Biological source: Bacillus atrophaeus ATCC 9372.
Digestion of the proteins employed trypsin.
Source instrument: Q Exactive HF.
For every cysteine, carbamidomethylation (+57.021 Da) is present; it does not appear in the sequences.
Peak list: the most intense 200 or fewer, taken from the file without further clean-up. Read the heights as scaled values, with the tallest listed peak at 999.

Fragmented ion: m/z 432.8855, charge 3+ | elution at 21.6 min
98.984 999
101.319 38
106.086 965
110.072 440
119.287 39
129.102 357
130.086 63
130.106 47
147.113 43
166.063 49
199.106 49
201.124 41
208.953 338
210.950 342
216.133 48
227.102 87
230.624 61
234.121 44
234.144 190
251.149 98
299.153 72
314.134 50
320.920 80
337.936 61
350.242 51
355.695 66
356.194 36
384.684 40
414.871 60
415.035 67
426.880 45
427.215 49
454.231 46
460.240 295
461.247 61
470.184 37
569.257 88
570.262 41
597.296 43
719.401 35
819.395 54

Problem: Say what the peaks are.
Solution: immonium H at 110.072, y1-18 at 129.102, y1-17 at 130.086, y1-18 isotope at 130.106, y1 at 147.113, y2-18 at 216.133, y4^2 at 230.624, y2 at 234.144, y5^2 at 299.153, internal PES at 314.134, y6^2 at 355.695, y6^2 isotope at 356.194, prec-18^3 at 426.880, prec-18^3 isotope at 427.215, b4-18 at 454.231, y4 at 460.240, y4 isotope at 461.247, b5-18 at 569.257, b5-18 isotope at 570.262, y5 at 597.296, b7-18 at 819.395

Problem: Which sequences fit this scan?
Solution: EDKVDIHPESK
Assignment confidence: secure

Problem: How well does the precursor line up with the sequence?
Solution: The m/z should be 432.8859 in theory, so the error is -0.8 ppm.